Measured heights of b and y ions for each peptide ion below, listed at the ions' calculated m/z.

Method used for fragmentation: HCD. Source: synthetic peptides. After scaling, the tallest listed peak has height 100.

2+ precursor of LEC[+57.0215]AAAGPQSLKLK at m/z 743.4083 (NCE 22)
147.113 6 y1
243.134 13 b2
260.197 15 y2
388.292 9 y3
403.165 21 b3
474.202 11 b4
545.239 24 b5
616.276 28 b6
622.345 100 y12++
670.356 6 b13++
673.297 10 b7
686.866 15 y13++
813.519 23 y7
870.541 82 y8
941.578 64 y9
1012.615 44 y10
1083.652 25 y11
1226.620 6 b12
1243.683 10 y12

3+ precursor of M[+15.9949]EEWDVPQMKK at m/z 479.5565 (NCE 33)
147.113 12 y1
267.657 1 y4++
275.208 9 y2
277.085 27 b2
316.183 78 y5++
365.718 16 y6++
406.128 35 b3
406.248 20 y3
423.231 3 y7++
534.307 15 y4
580.792 1 y9++
592.207 6 b4
631.360 100 y5
707.234 31 b5
730.428 5 y6
806.303 2 b6
845.455 5 y7
1031.534 1 y8

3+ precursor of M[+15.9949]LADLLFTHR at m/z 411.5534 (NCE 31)
156.593 4 y2++
175.119 21 y1
207.116 7 y3++
261.127 10 b2
280.651 13 y4++
312.178 20 y2
332.164 4 b3
337.193 8 y5++
393.735 4 y6++
413.226 64 y3
447.191 20 b4
451.248 4 y7++
486.767 5 y8++
560.294 100 y4
673.378 21 y5
786.462 4 y6
901.489 3 y7
972.526 1 y8

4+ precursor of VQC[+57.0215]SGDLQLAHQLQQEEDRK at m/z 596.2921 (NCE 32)
147.113 37 y1
226.114 16 y5+++
228.134 100 b2
303.214 23 y2
388.165 19 b3
418.241 6 y3
466.725 7 y7++
523.267 6 y8++
547.283 34 y4
587.297 54 y9++
636.657 21 y16+++
647.245 7 b6
655.826 57 y10++
665.668 35 y17+++
676.326 46 y5
691.345 90 y11++
719.011 69 y18+++
747.887 95 y12++
804.385 53 y6
811.916 53 y13++
868.458 54 y14++
925.971 23 y15++
932.443 22 y7
954.482 86 y16++
997.998 41 y17++
1045.527 18 y8
1173.586 7 y9

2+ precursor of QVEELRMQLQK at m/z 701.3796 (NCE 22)
147.113 77 y1
228.134 54 b2
275.171 60 y2
388.255 30 y3
486.219 30 b4
507.755 21 b8++
523.295 30 y8++
564.298 37 b9++
587.816 51 y9++
628.327 95 b10++
637.350 49 y10++
647.354 31 y5
755.405 22 b6
803.456 27 y6
916.540 47 y7
1014.504 50 b8
1127.588 100 b9
1174.625 96 y9
1255.646 64 b10

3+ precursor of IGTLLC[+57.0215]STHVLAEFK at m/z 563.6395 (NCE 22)
147.113 1 y1
171.113 12 b2
272.160 7 b3
294.181 11 y2
385.245 5 b4
422.240 1 y7++
494.261 1 y4
498.329 2 b5
516.280 5 y9++
541.787 2 b10++
596.295 26 y10++
607.345 3 y5
652.837 51 y11++
698.369 3 b13++
706.413 3 y6
709.379 29 y12++
759.903 52 y13++
788.414 100 y14++

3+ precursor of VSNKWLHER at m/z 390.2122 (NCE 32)
175.119 100 y1
187.108 3 b2
304.162 12 y2
370.696 2 y5++
434.743 13 y6++
441.220 36 y3
491.764 5 y7++
535.281 22 y8++
554.305 50 y4
615.325 2 b5
740.384 68 y5
868.479 13 y6

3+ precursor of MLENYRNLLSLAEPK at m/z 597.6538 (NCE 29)
147.113 3 y1
244.166 41 y2
245.132 16 b2
279.168 1 y5++
322.684 1 y6++
373.208 2 y3
374.174 2 b3
379.226 1 y7++
444.245 6 y4
461.216 5 b7++
488.217 1 b4
517.758 7 b8++
557.329 5 y5
570.840 3 y10++
574.300 1 b9++
617.816 1 b10++
644.361 31 y6
651.281 1 b5
652.372 5 y11++
674.358 1 b11++
709.394 22 y12++
757.445 10 y7
773.915 100 y13++
807.382 1 b6
830.457 49 y14++
870.529 1 y8
921.425 6 b7
984.572 1 y9
1034.509 7 b8
1147.593 1 b9
1234.625 1 b10
1418.746 1 b12